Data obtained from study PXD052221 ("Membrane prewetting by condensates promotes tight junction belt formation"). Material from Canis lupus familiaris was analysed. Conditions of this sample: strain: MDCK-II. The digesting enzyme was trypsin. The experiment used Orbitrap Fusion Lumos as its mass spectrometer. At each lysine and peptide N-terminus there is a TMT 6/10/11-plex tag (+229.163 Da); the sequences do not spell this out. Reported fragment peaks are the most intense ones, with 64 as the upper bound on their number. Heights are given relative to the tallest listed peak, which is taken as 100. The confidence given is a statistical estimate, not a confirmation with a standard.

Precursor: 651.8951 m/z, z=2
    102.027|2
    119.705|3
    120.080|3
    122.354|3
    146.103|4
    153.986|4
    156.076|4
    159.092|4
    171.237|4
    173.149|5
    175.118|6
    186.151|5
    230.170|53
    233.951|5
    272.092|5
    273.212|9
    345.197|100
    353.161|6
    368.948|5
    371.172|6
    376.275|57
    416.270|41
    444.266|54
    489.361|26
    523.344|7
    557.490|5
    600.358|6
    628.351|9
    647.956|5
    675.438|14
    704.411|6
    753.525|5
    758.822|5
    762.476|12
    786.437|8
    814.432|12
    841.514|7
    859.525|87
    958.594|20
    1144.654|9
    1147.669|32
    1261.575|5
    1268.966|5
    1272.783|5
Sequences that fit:
1. DVPSWLK (0.99)
Modifications: only the fixed ones
Molecular formula: C56[13C]8H101N11[15N]2O15
Theoretical neutral mass: 1301.7749 Da
Error: +0.6 ppm
Explained intensity: 77%
Measured neutral mass: 1301.776 Da
Residues whose order the peaks leave open: none
Assignments: immonium W = 159.092, intact tag = 230.170, b1 = 345.197, int PSW-H2O = 353.161, int PSW = 371.172, y1 = 376.275, a2 = 416.270, b2 = 444.266, y2 = 489.361, a4 = 600.358, b4 = 628.351, y3 = 675.438, y4 = 762.476, a5 = 786.437, b5 = 814.432, y5-H2O = 841.514, y5 = 859.525, y6 = 958.594